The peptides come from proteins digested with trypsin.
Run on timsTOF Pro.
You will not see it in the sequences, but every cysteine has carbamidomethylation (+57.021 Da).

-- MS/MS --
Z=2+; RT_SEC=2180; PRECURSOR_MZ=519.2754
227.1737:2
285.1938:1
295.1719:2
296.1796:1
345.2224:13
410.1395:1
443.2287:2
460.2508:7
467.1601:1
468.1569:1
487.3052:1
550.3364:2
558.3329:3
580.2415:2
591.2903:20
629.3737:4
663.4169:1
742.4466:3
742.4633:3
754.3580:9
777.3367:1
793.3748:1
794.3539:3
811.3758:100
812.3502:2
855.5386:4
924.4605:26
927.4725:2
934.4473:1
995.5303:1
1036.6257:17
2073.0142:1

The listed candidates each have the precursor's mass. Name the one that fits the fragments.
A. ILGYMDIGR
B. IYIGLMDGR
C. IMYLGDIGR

ILGYMDIGR, choice A. In terms of matched b and y ions, the counts are 7 for A, 2 for B and 3 for C.

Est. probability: 99%
Explained peaks: 227.1737 b2 | 345.2224 y3 | 410.1395 int YMD | 443.2287 y4-NH3 | 460.2508 y4 | 467.1601 int GYMD | 591.2903 y5 | 754.3580 y6 | 794.3539 y7-NH3 | 811.3758 y7 | 924.4605 y8